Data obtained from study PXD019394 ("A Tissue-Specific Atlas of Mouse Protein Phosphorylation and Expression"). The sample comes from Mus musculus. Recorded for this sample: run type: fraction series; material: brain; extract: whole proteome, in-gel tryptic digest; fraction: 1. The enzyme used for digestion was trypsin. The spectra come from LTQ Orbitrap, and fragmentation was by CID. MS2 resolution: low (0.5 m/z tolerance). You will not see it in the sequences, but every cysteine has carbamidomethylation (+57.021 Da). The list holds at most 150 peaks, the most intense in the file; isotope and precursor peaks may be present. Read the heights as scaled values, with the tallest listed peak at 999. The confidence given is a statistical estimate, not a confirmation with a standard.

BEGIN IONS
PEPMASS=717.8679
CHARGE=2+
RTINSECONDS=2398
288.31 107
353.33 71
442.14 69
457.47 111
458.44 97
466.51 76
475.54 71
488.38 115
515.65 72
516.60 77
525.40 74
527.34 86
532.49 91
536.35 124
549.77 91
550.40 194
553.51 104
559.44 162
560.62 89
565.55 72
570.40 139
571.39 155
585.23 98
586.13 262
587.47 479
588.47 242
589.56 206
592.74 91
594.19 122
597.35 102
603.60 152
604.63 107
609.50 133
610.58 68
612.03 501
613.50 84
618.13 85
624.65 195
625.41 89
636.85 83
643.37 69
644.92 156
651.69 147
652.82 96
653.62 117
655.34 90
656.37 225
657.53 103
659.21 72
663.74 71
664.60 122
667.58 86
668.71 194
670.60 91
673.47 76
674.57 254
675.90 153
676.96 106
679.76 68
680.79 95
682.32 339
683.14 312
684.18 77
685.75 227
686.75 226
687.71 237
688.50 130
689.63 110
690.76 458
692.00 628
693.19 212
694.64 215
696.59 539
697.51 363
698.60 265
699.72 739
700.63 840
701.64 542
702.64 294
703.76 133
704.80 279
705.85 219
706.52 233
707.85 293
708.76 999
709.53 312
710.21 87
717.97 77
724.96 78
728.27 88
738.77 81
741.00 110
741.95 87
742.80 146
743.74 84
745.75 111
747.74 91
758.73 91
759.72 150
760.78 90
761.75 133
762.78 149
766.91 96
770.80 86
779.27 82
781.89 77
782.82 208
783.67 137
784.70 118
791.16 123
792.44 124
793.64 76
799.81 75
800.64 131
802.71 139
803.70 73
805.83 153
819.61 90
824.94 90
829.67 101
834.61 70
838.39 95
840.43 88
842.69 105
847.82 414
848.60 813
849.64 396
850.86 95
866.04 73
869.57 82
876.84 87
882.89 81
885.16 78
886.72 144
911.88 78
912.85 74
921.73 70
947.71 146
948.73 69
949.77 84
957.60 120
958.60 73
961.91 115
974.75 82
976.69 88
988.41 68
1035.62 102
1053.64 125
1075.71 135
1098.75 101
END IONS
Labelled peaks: y2 +IR 288.31; y6 690.76; y8 +SA 848.60; y9 +V 947.71; y10 +Q 1075.71; y11^2 +M(ox) 612.03; b4 488.38; b5 +V 587.47; b6 +S 674.57; y6-NH3 673.47; b5-NH3 570.40; a5 559.44; precursor-H2O^2 708.76; b5 iso1 588.47; y8 iso1 849.64; y9 iso1 948.73
ID: LVM(ox)QVSATDADIR
Certainty: 0.99
Other possibilities: none in contention
Calculated monoisotopic mass: 1433.7184 Da; Share of listed intensity explained: 21%; Backbone bonds with an ion: 7 of 12; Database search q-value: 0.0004; Protein's organism: Mus musculus; Measured neutral mass: 1433.721 Da; Stretches of unproven order: L1-V2, T8-D11, I12-R13